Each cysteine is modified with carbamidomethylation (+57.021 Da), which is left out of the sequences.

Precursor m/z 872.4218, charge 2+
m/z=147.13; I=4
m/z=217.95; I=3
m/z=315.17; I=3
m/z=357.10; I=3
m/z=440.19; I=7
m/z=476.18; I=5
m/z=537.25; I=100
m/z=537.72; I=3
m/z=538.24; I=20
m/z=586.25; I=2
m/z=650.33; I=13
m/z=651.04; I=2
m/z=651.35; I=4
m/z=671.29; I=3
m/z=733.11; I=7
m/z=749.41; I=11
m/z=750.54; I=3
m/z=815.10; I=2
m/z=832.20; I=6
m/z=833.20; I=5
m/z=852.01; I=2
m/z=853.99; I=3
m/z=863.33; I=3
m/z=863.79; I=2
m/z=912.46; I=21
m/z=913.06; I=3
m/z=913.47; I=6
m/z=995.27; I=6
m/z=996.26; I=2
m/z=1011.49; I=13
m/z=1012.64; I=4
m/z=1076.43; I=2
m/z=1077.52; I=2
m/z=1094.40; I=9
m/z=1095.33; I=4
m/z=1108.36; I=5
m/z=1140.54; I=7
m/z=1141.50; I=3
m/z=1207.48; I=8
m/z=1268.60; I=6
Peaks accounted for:
440.19,y4
537.25,y5
650.33,y6
749.41,y7
912.46,y8
1011.49,y9
1140.54,y10
1268.60,y11
217.95,b2
476.18,b4
733.11,b6
832.20,b7
995.27,b8
1094.40,b9
1207.48,b10
586.25,b5-H2O
1076.43,b9-H2O
863.33,parent-H2O 2+
750.54,y7 iso1
996.26,b8 iso1
1012.64,y9 iso1
1095.33,b9 iso1
1141.50,y10 iso1
Peptide call: GCEEQEVYVIPPPAR
Certainty: 99%
Mods: only the fixed ones | Chemical formula: C76H118N20O25S | Intensity explained: 77% | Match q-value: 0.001 | Source protein: Embryonal Fyn-associated substrate (Efs, Q64355) | Location: 94-108 | Stretches of unproven order: G1-C2, P12-R15

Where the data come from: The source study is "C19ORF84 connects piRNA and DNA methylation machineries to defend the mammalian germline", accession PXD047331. Sample species: Mus musculus. Protease: trypsin. Precursors were fragmented using HCD; instrument: Orbitrap Fusion Lumos. Fragments were measured at unit resolution, so match them within 0.5 m/z.